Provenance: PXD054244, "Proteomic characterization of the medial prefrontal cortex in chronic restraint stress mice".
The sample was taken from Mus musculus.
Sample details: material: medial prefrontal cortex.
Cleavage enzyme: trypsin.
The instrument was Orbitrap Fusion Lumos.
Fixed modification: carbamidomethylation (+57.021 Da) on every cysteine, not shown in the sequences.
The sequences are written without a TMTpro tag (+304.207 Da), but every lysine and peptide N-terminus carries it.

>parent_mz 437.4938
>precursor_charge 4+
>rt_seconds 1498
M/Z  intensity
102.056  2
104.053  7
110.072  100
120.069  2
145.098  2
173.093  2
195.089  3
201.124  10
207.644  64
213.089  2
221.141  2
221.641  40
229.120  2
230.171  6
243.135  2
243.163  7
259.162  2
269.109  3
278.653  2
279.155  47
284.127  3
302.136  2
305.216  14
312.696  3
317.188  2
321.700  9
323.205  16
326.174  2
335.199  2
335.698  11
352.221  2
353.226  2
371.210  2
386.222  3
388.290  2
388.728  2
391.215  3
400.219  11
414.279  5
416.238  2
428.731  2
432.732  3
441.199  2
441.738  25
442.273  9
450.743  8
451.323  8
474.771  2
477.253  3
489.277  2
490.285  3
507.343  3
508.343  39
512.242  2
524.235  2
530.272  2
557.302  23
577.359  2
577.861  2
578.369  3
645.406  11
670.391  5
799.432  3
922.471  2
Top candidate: HDLETAMHGK
Chance of being right: 0.99
Calculated mass: 1745.9380 Da; Precursor error: +4.6 ppm; Explained intensity: 74%; Bond coverage: 9 of 9; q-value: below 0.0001
Annotation: 110.07 (immonium H); 279.16 (b2++); 221.64 (b1++); 508.34 (y2+); 441.74 (b5-H2O++); 557.30 (b2+); 323.21 (y3++); 305.22 (intact tag); 645.41 (y3+); 335.70 (b3++); 400.22 (b4++); 201.12 (DL-CO internal); 442.27 (b1+); 451.32 (y1+); 450.74 (b5++); 104.05 (immonium M); 414.28 (a1+); 670.39 (b3+); 269.11 (MH internal); 195.09 (HG internal); 477.25 (b6-H2O++); 284.13 (ETA-H2O internal); 799.43 (b4+); 391.22 (b4-H2O++); 229.12 (DL internal); 474.77 (y6++); 102.06 (immonium E); 173.09 (TA internal); 145.10 (TA-CO internal); 243.14 (LE internal); 388.73 (y4++); 302.14 (ETA internal)